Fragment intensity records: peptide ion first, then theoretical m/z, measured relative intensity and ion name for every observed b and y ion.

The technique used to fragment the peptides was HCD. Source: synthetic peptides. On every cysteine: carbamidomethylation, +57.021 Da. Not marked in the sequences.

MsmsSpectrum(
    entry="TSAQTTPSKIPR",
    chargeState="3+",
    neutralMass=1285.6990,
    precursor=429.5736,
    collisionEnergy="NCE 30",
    mz=[899.531, 798.483, 697.436, 600.383, 593.333, 549.817, 514.298, 513.351, 489.230, 450.269, 399.745, 388.183, 385.256, 349.221, 272.172, 189.087, 175.119],
    relInt=[39, 23, 100, 15, 24, 44, 19, 9, 1, 15, 12, 4, 12, 41, 24, 27, 10],
    annotation=["y8", "y7", "y6", "y5", "y11²⁺", "y10²⁺", "y9²⁺", "y4", "b5", "y8²⁺", "y7²⁺", "b4", "y3", "y6²⁺", "y2", "b2", "y1"]
)

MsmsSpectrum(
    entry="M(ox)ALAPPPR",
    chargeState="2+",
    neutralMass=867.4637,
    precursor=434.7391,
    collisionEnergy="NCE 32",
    mz=[721.436, 650.398, 537.314, 466.277, 369.224, 332.164, 272.172, 269.161, 233.642, 219.080, 175.119],
    relInt=[10, 39, 61, 100, 13, 43, 5, 2, 11, 44, 16],
    annotation=["y7", "y6", "y5", "y4", "y3", "b3", "y2", "y5²⁺", "y4²⁺", "b2", "y1"]
)

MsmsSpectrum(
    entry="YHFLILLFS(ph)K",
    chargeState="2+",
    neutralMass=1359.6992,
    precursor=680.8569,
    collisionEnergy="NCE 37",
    mz=[674.366, 561.282, 448.198, 301.130, 147.113],
    relInt=[13, 13, 38, 100, 39],
    annotation=["b5", "b4", "b3", "b2", "y1"]
)

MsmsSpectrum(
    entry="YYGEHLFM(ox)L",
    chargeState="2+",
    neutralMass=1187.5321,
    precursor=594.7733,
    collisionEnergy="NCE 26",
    mz=[1057.445, 1025.476, 910.409, 862.413, 805.391, 763.341, 676.349, 650.257, 539.290, 529.226, 513.242, 455.708, 426.206, 384.155, 327.134, 279.137, 132.102],
    relInt=[22, 35, 33, 100, 2, 15, 8, 6, 2, 29, 4, 9, 7, 3, 25, 26, 8],
    annotation=["b8", "y8", "b7", "y7", "y6", "b6", "y5", "b5", "y4", "b8²⁺", "y8²⁺", "b7²⁺", "y3", "b3", "b2", "y2", "y1"]
)

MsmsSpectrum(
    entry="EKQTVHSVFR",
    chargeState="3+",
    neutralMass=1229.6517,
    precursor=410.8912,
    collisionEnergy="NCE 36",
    mz=[973.521, 845.463, 744.415, 645.347, 508.288, 423.235, 421.256, 386.203, 372.711, 323.177, 322.187, 258.145, 175.119],
    relInt=[1, 7, 11, 39, 100, 4, 19, 3, 3, 42, 17, 4, 35],
    annotation=["y8", "y7", "y6", "y5", "y4", "y7²⁺", "y3", "b3", "y6²⁺", "y5²⁺", "y2", "b2", "y1"]
)

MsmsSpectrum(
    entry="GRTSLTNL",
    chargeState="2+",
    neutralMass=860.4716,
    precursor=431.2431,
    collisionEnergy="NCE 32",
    mz=[730.384, 616.341, 515.294, 402.210, 347.193, 315.178, 308.674, 258.150, 246.145, 214.130, 132.102],
    relInt=[80, 56, 100, 38, 2, 3, 8, 4, 18, 10, 43],
    annotation=["b7", "b6", "b5", "b4", "y3", "b3", "b6²⁺", "b5²⁺", "y2", "b2", "y1"]
)